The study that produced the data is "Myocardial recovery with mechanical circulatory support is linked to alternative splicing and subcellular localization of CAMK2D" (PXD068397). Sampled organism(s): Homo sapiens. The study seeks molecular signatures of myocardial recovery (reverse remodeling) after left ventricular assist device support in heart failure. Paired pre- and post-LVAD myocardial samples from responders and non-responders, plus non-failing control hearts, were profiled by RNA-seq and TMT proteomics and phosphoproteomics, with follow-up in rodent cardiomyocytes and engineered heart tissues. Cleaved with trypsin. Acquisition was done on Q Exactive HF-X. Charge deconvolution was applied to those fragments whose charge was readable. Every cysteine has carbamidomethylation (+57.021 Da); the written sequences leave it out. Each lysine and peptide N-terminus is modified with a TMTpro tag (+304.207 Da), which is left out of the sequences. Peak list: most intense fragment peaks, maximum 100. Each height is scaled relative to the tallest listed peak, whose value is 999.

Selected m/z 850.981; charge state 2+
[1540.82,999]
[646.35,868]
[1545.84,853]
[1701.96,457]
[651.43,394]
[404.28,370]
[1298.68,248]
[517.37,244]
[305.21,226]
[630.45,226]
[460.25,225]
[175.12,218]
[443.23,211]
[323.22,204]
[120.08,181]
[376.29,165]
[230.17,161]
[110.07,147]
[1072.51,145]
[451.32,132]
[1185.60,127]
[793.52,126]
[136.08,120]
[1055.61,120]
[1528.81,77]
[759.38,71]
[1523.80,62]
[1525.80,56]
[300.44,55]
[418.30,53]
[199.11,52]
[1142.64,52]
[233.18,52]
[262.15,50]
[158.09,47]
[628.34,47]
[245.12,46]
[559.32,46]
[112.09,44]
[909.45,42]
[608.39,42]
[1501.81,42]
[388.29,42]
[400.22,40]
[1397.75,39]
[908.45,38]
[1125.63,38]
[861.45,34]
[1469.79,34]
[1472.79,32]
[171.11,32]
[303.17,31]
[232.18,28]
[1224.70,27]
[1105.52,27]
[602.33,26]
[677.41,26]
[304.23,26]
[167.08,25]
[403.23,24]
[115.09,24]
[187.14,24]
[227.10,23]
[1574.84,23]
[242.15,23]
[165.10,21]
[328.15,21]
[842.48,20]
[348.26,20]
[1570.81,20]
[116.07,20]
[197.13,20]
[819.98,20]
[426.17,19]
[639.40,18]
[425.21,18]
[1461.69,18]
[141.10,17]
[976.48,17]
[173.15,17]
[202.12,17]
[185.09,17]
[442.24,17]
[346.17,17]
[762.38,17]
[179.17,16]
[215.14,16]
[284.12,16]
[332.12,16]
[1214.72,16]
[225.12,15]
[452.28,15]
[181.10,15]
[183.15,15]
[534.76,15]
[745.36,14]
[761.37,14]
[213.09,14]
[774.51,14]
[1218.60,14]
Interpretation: VLLYFDSVPTSR
Estimated probability: 99%
Mods: only the fixed ones | Chemical formula: C73[13C]7H126N16[15N]2O22 | Calculated mass: 1699.9470 Da | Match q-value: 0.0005 | Peptide ends: one end was not made by the enzyme | Order not fixed by the main ion series: P9-T10
Explained peaks: 646.35 -> y6; 404.28 -> b1; 517.37 -> b2; 305.21 -> whole tag; 630.45 -> b3; 460.25 -> y4; 175.12 -> y1; 443.23 -> y4-NH3; 120.08 -> imm F; 376.29 -> a1; 793.52 -> b4; 136.08 -> imm Y; 1055.61 -> b6; 1142.64 -> b7; 262.15 -> y2; 158.09 -> y1-NH3; 628.34 -> y6-H2O; 245.12 -> y2-NH3; 559.32 -> y5; 112.09 -> imm R-NH3; 909.45 -> y8 iso1; 908.45 -> y8; 426.17 -> internal YFD; 442.24 -> y4-H2O; 346.17 -> y3-NH3; 761.37 -> y7